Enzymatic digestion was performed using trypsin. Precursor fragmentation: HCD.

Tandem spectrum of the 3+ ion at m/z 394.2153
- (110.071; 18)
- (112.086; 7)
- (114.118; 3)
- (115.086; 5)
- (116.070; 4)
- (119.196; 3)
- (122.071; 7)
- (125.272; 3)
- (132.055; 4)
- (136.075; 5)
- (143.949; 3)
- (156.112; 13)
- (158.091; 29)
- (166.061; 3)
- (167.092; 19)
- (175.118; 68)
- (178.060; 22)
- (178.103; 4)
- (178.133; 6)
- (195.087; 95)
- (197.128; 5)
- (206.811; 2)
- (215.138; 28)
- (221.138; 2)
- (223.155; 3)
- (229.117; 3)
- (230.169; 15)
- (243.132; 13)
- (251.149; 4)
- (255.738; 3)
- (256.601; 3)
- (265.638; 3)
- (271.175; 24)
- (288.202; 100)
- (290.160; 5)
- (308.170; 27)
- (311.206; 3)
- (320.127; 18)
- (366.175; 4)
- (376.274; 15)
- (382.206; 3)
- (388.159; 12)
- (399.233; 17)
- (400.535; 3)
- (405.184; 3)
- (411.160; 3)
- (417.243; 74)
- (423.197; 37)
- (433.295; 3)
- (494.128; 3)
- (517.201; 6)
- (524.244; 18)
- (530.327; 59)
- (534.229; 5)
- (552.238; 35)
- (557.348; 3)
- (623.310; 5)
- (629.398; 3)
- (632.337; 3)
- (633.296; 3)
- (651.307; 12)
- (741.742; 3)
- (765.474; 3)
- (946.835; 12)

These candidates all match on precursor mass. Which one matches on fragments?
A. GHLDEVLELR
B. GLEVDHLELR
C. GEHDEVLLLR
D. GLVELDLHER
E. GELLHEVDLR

Answer: A
Matched fragment ions of the b and y series: 10 for A, 5 for B, 2 for C, 1 for D and 2 for E.

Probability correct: 0.99
Explained peaks: {"Imm-H": 110.071, "Imm-R-NH3": 112.086, "y1-NH3": 158.091, "a2": 167.092, "y1": 175.118, "b2": 195.087, "int. LE-CO": 215.138, "int. HL-CO": 223.155, "int. LD": 229.117, "int. LE": 243.132, "int. HL": 251.149, "y2-NH3": 271.175, "y2": 288.202, "b3-H2O": 290.160, "b3": 308.170, "int. HLD": 366.175, "y3-H2O": 399.233, "b4-H2O": 405.184, "y3": 417.243, "b4": 423.197, "a5": 524.244, "y4": 530.327, "b5-H2O": 534.229, "b5": 552.238, "a6": 623.310, "y5": 629.398, "b6-H2O": 633.296, "b6": 651.307}